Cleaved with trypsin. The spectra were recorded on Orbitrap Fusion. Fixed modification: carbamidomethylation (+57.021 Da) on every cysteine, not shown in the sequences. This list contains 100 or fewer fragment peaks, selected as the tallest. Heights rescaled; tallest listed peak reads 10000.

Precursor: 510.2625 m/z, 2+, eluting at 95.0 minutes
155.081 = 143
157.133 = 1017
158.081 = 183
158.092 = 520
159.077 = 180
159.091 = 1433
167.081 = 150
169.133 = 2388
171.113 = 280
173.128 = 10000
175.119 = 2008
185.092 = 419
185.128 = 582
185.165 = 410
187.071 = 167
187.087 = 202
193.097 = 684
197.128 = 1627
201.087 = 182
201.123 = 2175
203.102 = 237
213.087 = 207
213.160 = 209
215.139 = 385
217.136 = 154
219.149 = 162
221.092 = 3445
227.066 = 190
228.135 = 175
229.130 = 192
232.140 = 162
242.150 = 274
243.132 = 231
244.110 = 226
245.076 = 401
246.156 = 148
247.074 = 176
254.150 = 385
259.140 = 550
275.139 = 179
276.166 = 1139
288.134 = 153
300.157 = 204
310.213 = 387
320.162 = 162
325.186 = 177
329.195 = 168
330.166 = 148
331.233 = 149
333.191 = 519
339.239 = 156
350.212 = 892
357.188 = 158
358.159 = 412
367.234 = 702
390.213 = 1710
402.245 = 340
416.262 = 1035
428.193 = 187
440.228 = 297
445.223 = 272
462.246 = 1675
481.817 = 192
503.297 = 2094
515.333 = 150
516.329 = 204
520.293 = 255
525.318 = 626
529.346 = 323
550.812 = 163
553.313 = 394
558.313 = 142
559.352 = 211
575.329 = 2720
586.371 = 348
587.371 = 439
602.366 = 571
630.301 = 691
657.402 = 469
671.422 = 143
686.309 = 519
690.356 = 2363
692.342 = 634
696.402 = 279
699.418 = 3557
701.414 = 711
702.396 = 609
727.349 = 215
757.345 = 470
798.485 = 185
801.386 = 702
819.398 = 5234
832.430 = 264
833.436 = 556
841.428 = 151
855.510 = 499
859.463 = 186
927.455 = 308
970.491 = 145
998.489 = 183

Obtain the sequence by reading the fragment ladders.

Precursor neutral mass is 1018.510 Da (m/z 510.2625, charge state 2+).

Here is the y series, read from the C-terminus and starting from water plus a proton (19.018):
y1 175.119: +156.101 = R
y2 276.166: +101.047 = T
y3 462.246: +186.080 = W
y4 575.329: +113.083 = L/I
y5 690.356: +115.027 = D
y6 819.398: +129.042 = E
The whole peptide (MH+) lies 200.12 above the last y ion, matching a gap, perhaps L/I + S, or T + V

From a start of one proton (1.007), the b ions read from the N-terminal end:
b2 201.123: +200.116 = a gap, perhaps L/I + S, or T + V
b3 330.166: +129.043 = E

Putting the steps together: {200.116}EDLWTR. This is not a full sequence. Each L may be isoleucine.

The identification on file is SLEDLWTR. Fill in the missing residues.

Gap 200.116 -> SL (200.116)
Calculated mass 1018.508 Da; observed 1018.510 Da.

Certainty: very strong
Interpreted peaks: 158.092 = y1-NH3 | 159.091 = W immonium | 173.128 = a2 | 175.119 = y1 | 201.123 = b2 | 215.139 = internal LE-CO | 227.066 = internal ED-H2O | 243.132 = internal LE | 245.076 = internal ED | 259.140 = y2-NH3 | 276.166 = y2 | 288.134 = internal WT | 330.166 = b3 | 358.159 = internal LED | 445.223 = y3-NH3 | 462.246 = y3 | 575.329 = y4 | 690.356 = y5 | 801.386 = y6-H2O | 819.398 = y6
Probably co-isolated: YGVPVIGWK (2+, m/z 509.79): 221.092 = b2 | 320.162 = b3 | 333.191 = y2 | 390.213 = y3 | 503.297 = y4 | 602.366 = y5 | 699.418 = y6 | 798.485 = y7 | 855.510 = y8